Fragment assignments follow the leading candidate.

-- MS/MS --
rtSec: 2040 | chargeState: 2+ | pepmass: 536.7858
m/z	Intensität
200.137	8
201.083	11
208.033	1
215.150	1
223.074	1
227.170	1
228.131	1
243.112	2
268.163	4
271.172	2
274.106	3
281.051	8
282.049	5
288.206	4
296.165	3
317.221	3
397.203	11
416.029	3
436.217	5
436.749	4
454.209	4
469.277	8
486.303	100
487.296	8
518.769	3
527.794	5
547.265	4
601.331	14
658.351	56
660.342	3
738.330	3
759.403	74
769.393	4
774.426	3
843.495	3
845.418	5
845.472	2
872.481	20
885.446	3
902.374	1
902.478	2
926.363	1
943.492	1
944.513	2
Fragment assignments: {"288.206": "y2 +IR", "486.303": "y4 +PT", "601.331": "y5 +D", "658.351": "y6 +G", "759.403": "y7 +T", "872.481": "y8 +L", "436.749": "y8 2+", "201.083": "b2 +EA", "271.172": "y2-NH3", "469.277": "y4-NH3", "296.165": "b3-H2O", "397.203": "b4-H2O", "274.106": "internal TGD"}
Ranked matches:
1) EALTGDPTIR	near certain, 99%
Modified residues: none
Chemical formula: C45H77N13O17
Precursor mass error: +0.9 ppm
Explained intensity: 75%
Bond coverage: 6 of 9

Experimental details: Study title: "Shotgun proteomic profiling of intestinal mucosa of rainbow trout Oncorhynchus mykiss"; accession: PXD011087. Organism: Oncorhynchus mykiss. The sample: material: posterior intestinal mucosa; treatment: Yersinia ruckeri biotype 2 (A7959-11) bath exposure; time: 3 days post exposure; extract: FASP tryptic digest. Proteolysis: trypsin. These spectra were measured on TripleTOF 5600.